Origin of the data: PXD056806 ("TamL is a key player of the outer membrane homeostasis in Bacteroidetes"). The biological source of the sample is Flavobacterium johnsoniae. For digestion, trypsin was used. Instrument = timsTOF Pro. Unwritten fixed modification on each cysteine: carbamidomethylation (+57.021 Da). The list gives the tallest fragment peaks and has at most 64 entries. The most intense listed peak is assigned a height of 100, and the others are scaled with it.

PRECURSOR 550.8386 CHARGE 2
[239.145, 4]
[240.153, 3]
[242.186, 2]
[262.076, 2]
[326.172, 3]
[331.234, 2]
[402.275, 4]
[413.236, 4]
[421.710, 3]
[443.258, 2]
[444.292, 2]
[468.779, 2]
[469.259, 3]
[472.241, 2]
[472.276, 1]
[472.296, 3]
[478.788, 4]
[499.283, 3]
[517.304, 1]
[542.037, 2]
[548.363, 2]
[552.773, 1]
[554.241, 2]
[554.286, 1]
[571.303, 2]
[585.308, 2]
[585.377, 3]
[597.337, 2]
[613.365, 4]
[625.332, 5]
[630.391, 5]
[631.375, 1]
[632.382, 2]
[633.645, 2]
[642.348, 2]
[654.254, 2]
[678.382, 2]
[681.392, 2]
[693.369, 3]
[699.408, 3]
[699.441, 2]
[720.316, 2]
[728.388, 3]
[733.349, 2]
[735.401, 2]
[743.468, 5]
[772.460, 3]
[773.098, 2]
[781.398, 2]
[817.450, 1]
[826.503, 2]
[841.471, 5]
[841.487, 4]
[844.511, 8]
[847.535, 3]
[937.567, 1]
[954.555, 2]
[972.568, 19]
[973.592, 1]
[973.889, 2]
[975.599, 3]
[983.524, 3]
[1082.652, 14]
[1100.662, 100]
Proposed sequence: KQTILDAALK (confidence 99%)
Formula: C49H89N13O15 | Error: +2.3 ppm | Cleavages seen: 9 of 9 | Neutral mass: 1099.663 Da
Labelled peaks:
* 242.186 = y2-H2O+
* 331.234 = y3+
* 402.275 = y4+
* 468.779 = b9-H2O++
* 499.283 = y5-H2O+
* 517.304 = y5+
* 613.365 = y6-NH3+
* 630.391 = y6+
* 681.392 = b6-H2O+
* 699.408 = b6+
* 743.468 = y7+
* 826.503 = y8-H2O+
* 841.471 = b8+
* 844.511 = y8+
* 954.555 = b9+
* 972.568 = y9+
* 1100.662 = parent+